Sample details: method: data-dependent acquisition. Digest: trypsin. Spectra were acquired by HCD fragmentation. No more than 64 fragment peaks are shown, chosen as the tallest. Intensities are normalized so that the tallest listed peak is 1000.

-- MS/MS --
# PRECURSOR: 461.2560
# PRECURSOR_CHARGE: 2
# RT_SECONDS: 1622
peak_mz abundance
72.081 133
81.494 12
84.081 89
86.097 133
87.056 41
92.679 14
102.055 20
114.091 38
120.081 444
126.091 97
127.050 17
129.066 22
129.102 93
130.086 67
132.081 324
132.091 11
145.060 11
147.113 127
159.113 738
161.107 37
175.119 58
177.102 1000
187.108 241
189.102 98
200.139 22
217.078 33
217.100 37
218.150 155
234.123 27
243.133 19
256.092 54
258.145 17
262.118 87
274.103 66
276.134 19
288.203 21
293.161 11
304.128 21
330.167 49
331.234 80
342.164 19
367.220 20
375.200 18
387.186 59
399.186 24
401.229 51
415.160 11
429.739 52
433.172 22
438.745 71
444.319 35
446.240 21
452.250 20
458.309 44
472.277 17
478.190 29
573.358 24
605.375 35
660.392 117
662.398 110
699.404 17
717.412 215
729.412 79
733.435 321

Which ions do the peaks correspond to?
y1 at 147.113, y2 at 218.150, y3 at 331.234, y4 at 444.319, y5 at 573.358, y6 at 660.392, y7 at 717.412, b2 at 262.118, b4 at 478.190, y1-H2O at 129.102, y1-NH3 at 130.086, y2-H2O at 200.139, y7-H2O at 699.404, a1 at 177.102, a2 at 234.123, p-H2O²⁺ at 452.250, internal GS-H2O at 127.050, internal GS at 145.060, internal EL at 243.133, internal GSE-H2O at 256.092, internal GSE at 274.103, internal SEL at 330.167, internal GSEL at 387.186, imm. K-NH3 at 84.081, imm. L/I at 86.097, imm. E at 102.055, imm. F at 120.081

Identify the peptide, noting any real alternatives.
[+57.0215]-FGSELLAK (85%); alternatively something unlisted (15%)

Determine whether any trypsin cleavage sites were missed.
Missed cleavages: none.